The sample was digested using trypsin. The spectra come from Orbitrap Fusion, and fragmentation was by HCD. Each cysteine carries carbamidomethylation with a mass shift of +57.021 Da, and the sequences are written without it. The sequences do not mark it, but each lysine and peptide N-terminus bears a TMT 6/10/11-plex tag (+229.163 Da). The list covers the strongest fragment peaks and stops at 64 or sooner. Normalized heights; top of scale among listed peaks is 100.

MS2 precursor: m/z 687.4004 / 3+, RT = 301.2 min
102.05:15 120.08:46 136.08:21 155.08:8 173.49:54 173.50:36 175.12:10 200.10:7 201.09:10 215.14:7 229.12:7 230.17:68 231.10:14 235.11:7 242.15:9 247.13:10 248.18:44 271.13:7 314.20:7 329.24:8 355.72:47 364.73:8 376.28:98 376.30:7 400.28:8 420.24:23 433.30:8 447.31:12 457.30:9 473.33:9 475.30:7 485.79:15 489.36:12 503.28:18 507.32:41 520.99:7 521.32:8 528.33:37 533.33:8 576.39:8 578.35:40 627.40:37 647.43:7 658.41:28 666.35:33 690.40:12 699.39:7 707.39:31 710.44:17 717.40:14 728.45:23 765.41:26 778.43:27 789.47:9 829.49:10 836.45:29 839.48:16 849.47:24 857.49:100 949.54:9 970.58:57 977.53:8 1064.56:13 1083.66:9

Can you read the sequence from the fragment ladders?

With m/z 687.4004 and charge 3+, the precursor has a neutral mass of 2059.179 Da.

y-ion ladder, read starting at the C-terminus, from H2O plus a proton (19.018):
y1 376.28: +357.26 = K(+229.16)
y2 507.32: +131.04 = M
y3 578.35: +71.03 = A
y4 707.39: +129.04 = E
y5 778.43: +71.04 = A
y6 849.47: +71.04 = A
y7 977.53: +128.06 = Q
From the last y ion to the whole peptide (MH+): 1082.66 = a gap, left open

The b ions, taken from the N-terminus, build up from a proton (1.007):
b1 329.24: +328.23 = V with the terminal +229.16
b2 400.28: +71.04 = A
b3 457.30: +57.02 = G
b4 528.33: +71.03 = A
b5 627.40: +99.07 = V
b6 728.45: +101.05 = T
b7 857.49: +129.04 = E
b8 970.58: +113.09 = L/I
b9 1083.66: +113.08 = L/I

matched_peptide = VAGAVTELIQAAEAMK; calculated_mass = 2059.175 Da. The ladders do not distinguish L from I.

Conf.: confident
Assignments:
y1	376.28
y2	507.32
y3	578.35
y4	707.39
y5	778.43
y6	849.47
y7	977.53
y11++	717.40
b1	329.24
b2	400.28
b3	457.30
b4	528.33
b5	627.40
b6	728.45
b7	857.49
b8	970.58
b9	1083.66
b6-H2O	710.44
b7-H2O	839.48
a7	829.49
internal QA	200.10
internal AE	201.09
internal TE	231.10
internal IQ	242.15
Imm-E	102.05
cleaved tag	230.17